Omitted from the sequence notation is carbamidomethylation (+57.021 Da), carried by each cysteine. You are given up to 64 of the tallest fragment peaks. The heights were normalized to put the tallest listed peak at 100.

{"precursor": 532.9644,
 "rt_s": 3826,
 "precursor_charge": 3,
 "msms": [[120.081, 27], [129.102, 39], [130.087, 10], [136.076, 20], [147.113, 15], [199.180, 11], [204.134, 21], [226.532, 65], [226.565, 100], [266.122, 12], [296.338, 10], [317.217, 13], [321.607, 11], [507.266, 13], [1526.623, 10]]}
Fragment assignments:
147.113 → y1+ +K
204.134 → y2+ +G
317.217 → y3+ +L
507.266 → b5+
129.102 → y1-H2O+
130.087 → y1-NH3+
Likeliest peptide: IAGHQLASEM[Oxidation]LLLGK (fairly confident, 90%)
PTMs: oxidation on M10; Molecular formula: C70H121N19O21S; Monoisotopic mass: 1595.8705 Da; Precursor mass error: +0.5 ppm; Explained intensity: 29%; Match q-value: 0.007; Residues whose order the peaks leave open: I1-Q5, L6-L12

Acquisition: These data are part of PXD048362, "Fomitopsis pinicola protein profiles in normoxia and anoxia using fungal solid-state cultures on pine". organism=Fomitopsis pinicola. Digestion was done with trypsin. Mass spectrometer: Orbitrap Exploris 480.